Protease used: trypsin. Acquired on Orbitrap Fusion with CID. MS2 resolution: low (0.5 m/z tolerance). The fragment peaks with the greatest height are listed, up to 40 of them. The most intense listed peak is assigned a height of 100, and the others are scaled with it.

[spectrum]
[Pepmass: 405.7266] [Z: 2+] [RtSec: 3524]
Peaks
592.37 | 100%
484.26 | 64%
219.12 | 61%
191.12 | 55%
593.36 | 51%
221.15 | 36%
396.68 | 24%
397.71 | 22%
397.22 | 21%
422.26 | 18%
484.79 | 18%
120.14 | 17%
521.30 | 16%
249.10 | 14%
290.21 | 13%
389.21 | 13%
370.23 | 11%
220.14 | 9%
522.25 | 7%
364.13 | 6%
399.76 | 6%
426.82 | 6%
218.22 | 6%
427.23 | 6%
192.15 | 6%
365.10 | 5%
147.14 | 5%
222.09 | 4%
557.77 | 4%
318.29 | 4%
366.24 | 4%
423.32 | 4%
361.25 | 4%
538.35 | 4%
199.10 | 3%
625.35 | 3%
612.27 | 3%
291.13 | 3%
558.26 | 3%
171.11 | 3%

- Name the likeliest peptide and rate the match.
  AFAVFQK
Probability correct: 98%
Also possible: none close

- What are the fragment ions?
  120.14 (Imm-F), 147.14 (y(1)+), 191.12 (a(2)+), 219.12 (b(2)+), 290.21 (b(3)+), 361.25 (a(4)+), 370.23 (y(6)++), 389.21 (b(4)+), 396.68 (precursor-H2O++), 422.26 (y(3)+), 423.32 (y(3)+ 13C), 521.30 (y(4)+), 522.25 (y(4)+ 13C), 592.37 (y(5)+), 593.36 (y(5)+ 13C)